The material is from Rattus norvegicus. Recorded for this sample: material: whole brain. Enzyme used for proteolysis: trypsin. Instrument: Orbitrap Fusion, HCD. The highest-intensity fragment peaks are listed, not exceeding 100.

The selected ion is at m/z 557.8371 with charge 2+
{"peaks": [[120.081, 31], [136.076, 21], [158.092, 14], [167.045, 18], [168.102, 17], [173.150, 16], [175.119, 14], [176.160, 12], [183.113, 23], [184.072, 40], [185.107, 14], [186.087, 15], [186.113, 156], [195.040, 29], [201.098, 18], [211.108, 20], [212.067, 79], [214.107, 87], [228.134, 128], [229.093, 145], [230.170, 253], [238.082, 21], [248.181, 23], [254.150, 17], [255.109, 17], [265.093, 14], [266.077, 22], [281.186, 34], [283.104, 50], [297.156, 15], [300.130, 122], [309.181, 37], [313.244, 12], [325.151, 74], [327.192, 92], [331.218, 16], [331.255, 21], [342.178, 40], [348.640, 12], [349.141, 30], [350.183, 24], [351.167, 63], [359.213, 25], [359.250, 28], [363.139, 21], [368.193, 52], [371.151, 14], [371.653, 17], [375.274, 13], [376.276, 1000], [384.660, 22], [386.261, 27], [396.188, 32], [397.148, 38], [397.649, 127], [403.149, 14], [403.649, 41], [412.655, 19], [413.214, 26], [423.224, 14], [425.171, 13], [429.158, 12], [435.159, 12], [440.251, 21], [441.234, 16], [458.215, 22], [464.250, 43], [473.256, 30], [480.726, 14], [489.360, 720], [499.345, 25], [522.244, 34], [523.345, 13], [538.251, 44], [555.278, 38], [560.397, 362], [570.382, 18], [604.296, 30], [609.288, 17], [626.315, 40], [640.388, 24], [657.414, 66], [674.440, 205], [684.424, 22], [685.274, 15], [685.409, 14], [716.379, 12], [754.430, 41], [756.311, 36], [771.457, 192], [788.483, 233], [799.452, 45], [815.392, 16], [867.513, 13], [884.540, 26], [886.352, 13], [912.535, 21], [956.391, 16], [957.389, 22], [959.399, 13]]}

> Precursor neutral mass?
Applying (m/z − 1.00728) × 2 yields 1113.660 Da.

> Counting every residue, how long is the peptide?
It has 8 residues.

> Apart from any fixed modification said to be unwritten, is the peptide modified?
Yes: acetylation on the N-terminus and a TMT 6/10/11-plex tag on K8.

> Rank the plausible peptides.
(ac)-NVLADALK(tmt)
Confidence: 0.90

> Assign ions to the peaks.
y1 376.276, y2 489.360, y3 560.397, b4 440.251, b5 555.278, b6 626.315, y1-NH3 359.250, y4-H2O 657.414, b4-NH3 423.224, b5-NH3 538.251, b6-NH3 609.288, a2 228.134, cleaved tag 230.170